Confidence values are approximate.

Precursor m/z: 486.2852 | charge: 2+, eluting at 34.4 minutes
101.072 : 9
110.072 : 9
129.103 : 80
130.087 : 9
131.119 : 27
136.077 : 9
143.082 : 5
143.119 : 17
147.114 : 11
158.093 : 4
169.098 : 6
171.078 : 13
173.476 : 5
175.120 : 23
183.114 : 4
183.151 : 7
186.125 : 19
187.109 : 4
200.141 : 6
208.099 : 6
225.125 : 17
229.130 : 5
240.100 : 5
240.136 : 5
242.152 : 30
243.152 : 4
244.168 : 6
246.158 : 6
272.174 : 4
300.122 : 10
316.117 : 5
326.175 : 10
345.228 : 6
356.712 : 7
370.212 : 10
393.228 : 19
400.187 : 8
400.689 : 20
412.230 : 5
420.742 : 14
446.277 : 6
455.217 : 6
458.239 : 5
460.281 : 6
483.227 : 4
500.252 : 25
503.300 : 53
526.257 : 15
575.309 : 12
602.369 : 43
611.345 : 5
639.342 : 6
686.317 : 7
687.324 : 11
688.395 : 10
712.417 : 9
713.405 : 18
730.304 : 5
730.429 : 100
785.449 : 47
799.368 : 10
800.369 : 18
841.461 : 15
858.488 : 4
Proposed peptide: LQQVGTVAR (0.99)
Modified residues: none | Formula: C41H74N14O13 | Precursor mass error: -0.1 ppm | Explained intensity: 42% | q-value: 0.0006 | Precursor neutral mass: 970.556 Da
Ions assigned:
101.072 : 9 <imm(Q)>
110.072 : 9 <none>
129.103 : 80 <none>
130.087 : 9 <none>
131.119 : 27 <none>
136.077 : 9 <none>
143.082 : 5 <none>
143.119 : 17 <none>
147.114 : 11 <none>
158.093 : 4 <y1-NH3>
169.098 : 6 <none>
171.078 : 13 <none>
173.476 : 5 <none>
175.120 : 23 <y1>
183.114 : 4 <none>
183.151 : 7 <none>
186.125 : 19 <none>
187.109 : 4 <none>
200.141 : 6 <none>
208.099 : 6 <none>
225.125 : 17 <b2-NH3>
229.130 : 5 <y2-NH3>
240.100 : 5 <none>
240.136 : 5 <none>
242.152 : 30 <b2>
243.152 : 4 <none>
244.168 : 6 <none>
246.158 : 6 <y2>
272.174 : 4 <none>
300.122 : 10 <none>
316.117 : 5 <none>
326.175 : 10 <none>
345.228 : 6 <y3>
356.712 : 7 <y7-H2O++>
370.212 : 10 <b3>
393.228 : 19 <none>
400.187 : 8 <none>
400.689 : 20 <none>
412.230 : 5 <none>
420.742 : 14 <y8-H2O++>
446.277 : 6 <y4>
455.217 : 6 <none>
458.239 : 5 <none>
460.281 : 6 <none>
483.227 : 4 <none>
500.252 : 25 <none>
503.300 : 53 <y5>
526.257 : 15 <none>
575.309 : 12 <none>
602.369 : 43 <y6>
611.345 : 5 <none>
639.342 : 6 <none>
686.317 : 7 <none>
687.324 : 11 <none>
688.395 : 10 <none>
712.417 : 9 <y7-H2O>
713.405 : 18 <y7-NH3>
730.304 : 5 <none>
730.429 : 100 <y7>
785.449 : 47 <none>
799.368 : 10 <none>
800.369 : 18 <none>
841.461 : 15 <y8-NH3>
858.488 : 4 <y8>

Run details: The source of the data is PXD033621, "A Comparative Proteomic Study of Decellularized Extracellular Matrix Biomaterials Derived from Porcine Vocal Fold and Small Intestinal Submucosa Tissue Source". The sample derives from Sus scrofa. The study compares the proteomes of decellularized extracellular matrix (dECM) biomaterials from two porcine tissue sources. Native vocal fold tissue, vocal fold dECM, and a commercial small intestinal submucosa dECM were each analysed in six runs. For digestion, trypsin was used. Tandem mass spectra were obtained on Orbitrap Fusion.